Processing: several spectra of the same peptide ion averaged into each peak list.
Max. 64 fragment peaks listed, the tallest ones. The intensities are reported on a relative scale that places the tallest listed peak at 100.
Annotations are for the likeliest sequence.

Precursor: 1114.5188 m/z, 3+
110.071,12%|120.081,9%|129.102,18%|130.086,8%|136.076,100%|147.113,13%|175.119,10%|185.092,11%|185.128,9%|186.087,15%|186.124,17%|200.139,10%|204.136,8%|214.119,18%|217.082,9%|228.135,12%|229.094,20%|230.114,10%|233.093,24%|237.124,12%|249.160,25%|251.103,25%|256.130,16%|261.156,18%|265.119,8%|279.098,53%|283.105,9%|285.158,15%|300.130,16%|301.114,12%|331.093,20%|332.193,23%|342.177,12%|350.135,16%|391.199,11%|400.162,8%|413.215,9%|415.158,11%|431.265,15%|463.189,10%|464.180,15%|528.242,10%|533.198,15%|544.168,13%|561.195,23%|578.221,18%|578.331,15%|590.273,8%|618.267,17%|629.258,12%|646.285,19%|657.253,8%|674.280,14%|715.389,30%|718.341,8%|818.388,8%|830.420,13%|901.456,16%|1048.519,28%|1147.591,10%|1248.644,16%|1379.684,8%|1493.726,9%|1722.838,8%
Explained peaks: 147.113 (y1); 261.156 (y2); 332.193 (y3); 431.265 (y4); 578.331 (y5); 715.389 (y6); 830.420 (y7); 901.456 (y8); 1048.519 (y9); 1147.591 (y10); 1248.644 (y11); 1379.684 (y12); 1493.726 (y13); 1722.838 (y15); 279.098 (b2); 350.135 (b3); 464.180 (b4); 578.221 (b5); 129.102 (y1-H2O); 130.086 (y1-NH3); 561.195 (b5-NH3); 674.280 (b6-NH3); 251.103 (a2); 185.128 (internal LA); 186.087 (internal AN); 200.139 (internal NI-CO); 217.082 (internal SE); 228.135 (internal NI); 229.094 (internal NN); 230.114 (internal TQ); 233.093 (internal MT); 237.124 (internal TY-CO); 265.119 (internal TY); 285.158 (internal VAN); 300.130 (internal ANN); 301.114 (internal DAN); 342.177 (internal NNI); 391.199 (internal NIY); 400.162 (internal DHF); 413.215 (internal ANNI); 415.158 (internal DANN); 110.071 (imm. H); 120.081 (imm. F); 136.076 (imm. Y)
Rank 1: YDANNIYLATTYSETQNMTVFADHFVANK
Conf.: 0.99
Calculated mass: 3340.5347 Da; Intensity explained: 74%; Bond coverage: 18 of 28; Protein match: Putative outer membrane porin protein NmpC (nmpC, P21420); Species: Escherichia coli

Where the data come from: Origin (species): Escherichia coli. Frag. method: HCD.